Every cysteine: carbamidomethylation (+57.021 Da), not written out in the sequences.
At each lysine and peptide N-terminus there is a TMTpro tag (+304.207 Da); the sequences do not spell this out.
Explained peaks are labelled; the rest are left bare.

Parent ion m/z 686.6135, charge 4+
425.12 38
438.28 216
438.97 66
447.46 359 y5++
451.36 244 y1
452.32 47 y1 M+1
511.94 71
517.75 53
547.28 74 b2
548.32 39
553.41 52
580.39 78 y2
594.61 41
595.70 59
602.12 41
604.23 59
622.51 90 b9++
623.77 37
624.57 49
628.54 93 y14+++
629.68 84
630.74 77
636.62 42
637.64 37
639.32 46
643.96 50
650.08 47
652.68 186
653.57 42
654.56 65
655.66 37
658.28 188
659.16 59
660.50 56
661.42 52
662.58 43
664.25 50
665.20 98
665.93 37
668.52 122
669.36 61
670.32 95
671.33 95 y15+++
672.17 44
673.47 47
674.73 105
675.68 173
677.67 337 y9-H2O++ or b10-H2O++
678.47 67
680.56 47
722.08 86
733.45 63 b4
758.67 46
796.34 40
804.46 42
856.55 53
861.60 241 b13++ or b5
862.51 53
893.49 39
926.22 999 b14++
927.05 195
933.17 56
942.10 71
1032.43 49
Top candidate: LEGEQPDGLEHVLEPDTEK [confident]
PTMs: only the fixed ones | Chemical formula: C107[13C]14H193N25[15N]4O42 | Calculated mass: 2742.4209 Da | Precursor mass error: +1.5 ppm | Intensity explained: 43% | Cleavages seen: 7 of 18 | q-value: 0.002 | Source protein: Pro-opiomelanocortin (Pomc, A6HAG4) | Protein positions: 197-215 | Order not shown by the fragments: L1-E2, G3-E4, P6-L9, E10-E14, P15-T17

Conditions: Biological source: Rattus norvegicus. The sample: material: neurointermediate lobe of pituitary; strain: Sprague Dawley; fraction: 10. The proteins had been digested by trypsin. Spectra were recorded on Orbitrap Fusion Lumos using CID fragmentation. Low-resolution MS/MS; allow 0.5 m/z on fragment masses.